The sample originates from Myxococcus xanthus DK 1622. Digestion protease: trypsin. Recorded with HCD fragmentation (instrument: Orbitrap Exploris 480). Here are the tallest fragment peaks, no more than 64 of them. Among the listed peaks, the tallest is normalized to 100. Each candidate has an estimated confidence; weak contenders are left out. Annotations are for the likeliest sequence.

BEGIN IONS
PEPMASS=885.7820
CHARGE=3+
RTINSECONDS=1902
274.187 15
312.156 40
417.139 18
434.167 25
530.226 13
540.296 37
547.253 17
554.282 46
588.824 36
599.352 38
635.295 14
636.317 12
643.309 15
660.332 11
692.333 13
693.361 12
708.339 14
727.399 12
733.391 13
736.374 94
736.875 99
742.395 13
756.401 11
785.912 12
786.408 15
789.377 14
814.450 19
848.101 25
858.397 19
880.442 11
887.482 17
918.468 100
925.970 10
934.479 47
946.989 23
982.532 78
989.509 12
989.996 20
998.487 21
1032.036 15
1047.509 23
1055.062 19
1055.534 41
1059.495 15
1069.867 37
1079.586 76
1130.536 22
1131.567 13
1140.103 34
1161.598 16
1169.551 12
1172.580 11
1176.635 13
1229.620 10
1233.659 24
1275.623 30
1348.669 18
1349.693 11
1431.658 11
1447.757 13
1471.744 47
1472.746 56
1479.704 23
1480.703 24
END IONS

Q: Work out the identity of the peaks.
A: 982.53 = y9, 1079.59 = y10, 934.48 = y17++, 599.35 = y5, 540.30 = y10++, 588.82 = y11++, 1140.10 = y21++, 434.17 = b4, 1480.70 = b13 isotope, 1233.66 = y12, 1479.70 = b13, 990.00 = y18-NH3++, 814.45 = y7, 417.14 = b4-NH3, 547.25 = b5, 274.19 = y2, 643.31 = b6-NH3, 635.30 = internal PHWVD, 1447.76 = y14, 1176.64 = y11, 530.23 = b5-NH3, 989.51 = y18-H2O++, 660.33 = b6, 925.97 = y17-NH3++

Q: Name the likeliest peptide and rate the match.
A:
- DNFGLLQPHWVDGPPPASQPVEVR (secure)
Further peaks fit a co-eluting peptide: EAVPVDLEPLGNDQFK [z=2] - 918.47 = y8, 1047.51 = y9, 1275.62 = y11, 1471.74 = y13